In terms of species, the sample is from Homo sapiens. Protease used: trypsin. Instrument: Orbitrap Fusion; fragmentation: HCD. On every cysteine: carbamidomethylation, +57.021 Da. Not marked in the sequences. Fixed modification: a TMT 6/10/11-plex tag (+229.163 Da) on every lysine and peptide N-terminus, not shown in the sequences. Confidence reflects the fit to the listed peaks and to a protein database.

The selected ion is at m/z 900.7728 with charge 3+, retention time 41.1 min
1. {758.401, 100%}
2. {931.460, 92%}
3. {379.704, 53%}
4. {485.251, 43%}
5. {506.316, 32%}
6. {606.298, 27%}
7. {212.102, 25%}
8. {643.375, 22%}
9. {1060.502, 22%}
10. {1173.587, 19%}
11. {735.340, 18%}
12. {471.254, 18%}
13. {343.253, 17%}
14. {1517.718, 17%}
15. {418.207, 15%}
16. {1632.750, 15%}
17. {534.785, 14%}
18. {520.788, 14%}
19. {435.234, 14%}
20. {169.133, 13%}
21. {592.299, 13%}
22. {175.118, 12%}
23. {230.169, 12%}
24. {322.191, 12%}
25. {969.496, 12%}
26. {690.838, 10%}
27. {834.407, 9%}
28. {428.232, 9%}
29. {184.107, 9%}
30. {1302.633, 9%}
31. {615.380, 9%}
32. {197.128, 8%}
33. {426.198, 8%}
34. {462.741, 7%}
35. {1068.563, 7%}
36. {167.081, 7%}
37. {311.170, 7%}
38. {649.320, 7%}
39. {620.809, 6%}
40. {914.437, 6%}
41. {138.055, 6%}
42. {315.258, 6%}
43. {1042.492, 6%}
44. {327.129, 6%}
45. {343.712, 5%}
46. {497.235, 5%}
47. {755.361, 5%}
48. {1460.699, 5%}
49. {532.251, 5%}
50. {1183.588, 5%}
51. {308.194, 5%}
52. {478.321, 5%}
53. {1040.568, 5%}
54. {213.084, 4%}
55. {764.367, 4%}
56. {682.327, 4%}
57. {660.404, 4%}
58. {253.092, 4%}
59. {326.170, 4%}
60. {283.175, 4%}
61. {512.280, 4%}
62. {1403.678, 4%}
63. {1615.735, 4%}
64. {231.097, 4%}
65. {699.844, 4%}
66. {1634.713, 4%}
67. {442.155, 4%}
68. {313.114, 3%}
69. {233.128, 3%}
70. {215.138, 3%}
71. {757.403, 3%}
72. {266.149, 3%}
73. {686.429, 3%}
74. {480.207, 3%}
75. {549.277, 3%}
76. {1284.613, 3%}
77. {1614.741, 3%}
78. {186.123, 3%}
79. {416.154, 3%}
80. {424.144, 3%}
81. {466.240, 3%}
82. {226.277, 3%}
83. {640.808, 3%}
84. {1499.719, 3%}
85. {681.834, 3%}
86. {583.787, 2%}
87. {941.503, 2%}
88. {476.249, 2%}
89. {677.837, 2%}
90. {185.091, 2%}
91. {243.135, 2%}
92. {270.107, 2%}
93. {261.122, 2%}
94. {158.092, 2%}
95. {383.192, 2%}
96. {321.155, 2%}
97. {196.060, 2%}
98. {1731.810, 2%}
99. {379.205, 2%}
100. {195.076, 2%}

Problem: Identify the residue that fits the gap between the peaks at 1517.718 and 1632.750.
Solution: Here the gap is 115.032, a match for asparagine (N) with deamidation with its residue mass of 115.027.

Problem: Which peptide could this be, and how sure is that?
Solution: {"LYHDPNVN(+0.98)GGTELEPVEGNPYR": "almost certain"}

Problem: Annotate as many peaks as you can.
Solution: y(1)-NH3 = 158.092, int(PV-CO) = 169.133, y(1) = 175.118, int(PN-CO) = 184.107, int(DP-CO) = 185.091, int(PV) = 197.128, int(PN) = 212.102, int(DP) = 213.084, int(EL-CO) = 215.138, intact tag = 230.169, int(TE) = 231.097, int(PY-CO) = 233.128, int(EL) = 243.135, int(HD) = 253.092, int(PY) = 261.122, int(PNV) = 311.170, a(1) = 315.258, y(2)-NH3 = 321.155, b(3)^2+ = 322.191, int(EPV) = 326.170, int(DPN) = 327.129, b(1) = 343.253, b(4)^2+ = 379.704, int(PVEG) = 383.192, int(YHD) = 416.154, y(3)-NH3 = 418.207, int(DPNV) = 426.198, b(5)^2+ = 428.232, y(3) = 435.234, b(6)-H2O^2+ = 476.249, a(2) = 478.321, b(6)^2+ = 485.251, int(PVEGN) = 497.235, b(2) = 506.316, y(4)-NH3 = 532.251, b(7)^2+ = 534.785, y(4) = 549.277, b(8)-NH3^2+ = 583.787, b(8)^2+ = 592.299, y(5) = 606.298, a(3) = 615.380, b(9)^2+ = 620.809, b(10)-NH3^2+ = 640.808, b(3) = 643.375, b(10)^2+ = 649.320, b(11)-H2O^2+ = 690.838, b(11)^2+ = 699.844, y(6) = 735.340, b(12)-H2O^2+ = 755.361, b(4) = 758.401, b(12)^2+ = 764.367, y(7) = 834.407, y(8)-NH3 = 914.437, y(8) = 931.460, a(6) = 941.503, b(6) = 969.496, a(7) = 1040.568, y(9)-H2O = 1042.492, y(9) = 1060.502, b(7) = 1068.563, y(10) = 1173.587, b(8) = 1183.588, y(11)-H2O = 1284.613, y(11) = 1302.633, y(12) = 1403.678, y(13) = 1460.699, y(14)-H2O = 1499.719, y(14) = 1517.718, y(15)-H2O = 1614.741, y(15)-H2O iso1 = 1615.735, y(15) = 1632.750, y(16) = 1731.810

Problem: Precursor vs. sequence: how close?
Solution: Theory gives m/z 900.7749; the error is then -2.4 ppm.